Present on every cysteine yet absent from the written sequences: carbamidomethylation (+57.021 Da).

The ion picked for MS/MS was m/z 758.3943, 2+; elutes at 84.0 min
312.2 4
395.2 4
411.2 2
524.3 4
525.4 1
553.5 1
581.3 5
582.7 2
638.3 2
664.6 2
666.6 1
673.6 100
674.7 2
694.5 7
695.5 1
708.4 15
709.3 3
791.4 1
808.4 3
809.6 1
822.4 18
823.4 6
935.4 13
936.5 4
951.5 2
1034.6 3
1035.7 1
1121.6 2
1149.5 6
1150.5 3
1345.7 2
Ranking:
  GIPVDVINPTDYGR, very strong
Mods: none
Elemental formula: C67H106N18O22
Theoretical neutral mass: 1514.7729 Da
Precursor mass error: +0.8 ppm
Intensity explained: 88%
Cleavages seen: 7 of 13
Protein: PTS system cellobiose-specific IIB component (HNR31_003246, A0A7W0BZV4)
Species: Thermaerobacillus caldiproteolyticus
Neutral mass: 1514.774 Da
Peak labels: y3 395.2; b6 581.3; y12^2 673.6; b7 694.5; b7 M+1 695.5; y6 708.4; y6 M+1 709.3; b8 808.4; b8 M+1 809.6; y7 822.4; y7 M+1 823.4; y8 935.4; y8 M+1 936.5; y9 1034.6; y9 M+1 1035.7; b11 1121.6; y10 1149.5; y10 M+1 1150.5

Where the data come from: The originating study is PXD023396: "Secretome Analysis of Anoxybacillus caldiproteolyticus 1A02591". The origin of the sample is Thermaerobacillus caldiproteolyticus. Sample conditions: strain: 1A02591; material: culture supernatant (secretome); medium: casein medium (0.3% casein, 0.2% yeast extract, artificial seawater, pH 7.5); time: 12 h growth at 55°C; extract: TCA/acetone precipitated proteins, trypsin digest; genome: JAEILW000000000. The peptides come from proteins digested with trypsin. MS2 spectra: CID, acquired on LTQ Orbitrap Elite. Low-resolution MS/MS; allow 0.5 m/z on fragment masses.